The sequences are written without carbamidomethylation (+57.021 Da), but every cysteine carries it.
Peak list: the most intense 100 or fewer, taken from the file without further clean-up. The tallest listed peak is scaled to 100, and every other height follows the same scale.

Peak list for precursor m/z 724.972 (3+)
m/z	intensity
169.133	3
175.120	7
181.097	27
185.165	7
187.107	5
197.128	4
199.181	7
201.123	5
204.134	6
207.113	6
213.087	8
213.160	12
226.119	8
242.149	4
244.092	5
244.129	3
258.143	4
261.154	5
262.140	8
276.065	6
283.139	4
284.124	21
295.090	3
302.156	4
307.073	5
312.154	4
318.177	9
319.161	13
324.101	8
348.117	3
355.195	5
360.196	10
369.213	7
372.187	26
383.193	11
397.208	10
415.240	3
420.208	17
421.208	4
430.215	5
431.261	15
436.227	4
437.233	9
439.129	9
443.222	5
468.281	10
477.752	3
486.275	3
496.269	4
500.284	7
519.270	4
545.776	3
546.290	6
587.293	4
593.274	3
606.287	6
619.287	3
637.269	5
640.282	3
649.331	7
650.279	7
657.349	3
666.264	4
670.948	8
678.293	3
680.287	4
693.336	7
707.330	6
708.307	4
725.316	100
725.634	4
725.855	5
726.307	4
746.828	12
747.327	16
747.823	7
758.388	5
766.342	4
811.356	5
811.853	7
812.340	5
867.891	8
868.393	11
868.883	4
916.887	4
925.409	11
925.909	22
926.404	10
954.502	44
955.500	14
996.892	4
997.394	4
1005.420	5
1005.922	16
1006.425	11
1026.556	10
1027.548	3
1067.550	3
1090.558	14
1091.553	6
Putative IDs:
1. YCDLEHRDFQ[Deamidated]ECVTGDK, 85%
2. YCDLEHR[Deamidated]DFQECVTGDK, 5%
PTMs: deamidation on Q10
Calculated mass: 2171.8888 Da
Bonds covered: 9 of 16
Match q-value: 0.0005
Source protein: NADH dehydrogenase [ubiquinone] iron-sulfur protein 5 (nduf-5, Q9N3D9)
Location: 59-75
Protein's organism: Caenorhabditis elegans
Identified fragments (best match): 262.14 (y2); 319.16 (y3); 420.21 (y4); 678.29 (y11++); 746.83 (y12++); 811.36 (y13++); 867.89 (y14++); 925.41 (y15++); 1005.42 (y16++); 324.10 (b2); 439.13 (b3); 244.13 (y2-H2O); 916.89 (y15-NH3++); 421.21 (y4 13C); 747.33 (y12++ 13C); 747.82 (y12++ 13C2); 811.85 (y13++ 13C); 868.39 (y14++ 13C); 925.91 (y15++ 13C); 926.40 (y15++ 13C2)

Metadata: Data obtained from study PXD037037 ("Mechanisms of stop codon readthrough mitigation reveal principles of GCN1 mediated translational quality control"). Species in the dataset: Caenorhabditis elegans and Homo sapiens. Protein digestion was performed with trypsin. Data were collected with HCD fragmentation on Q Exactive HF.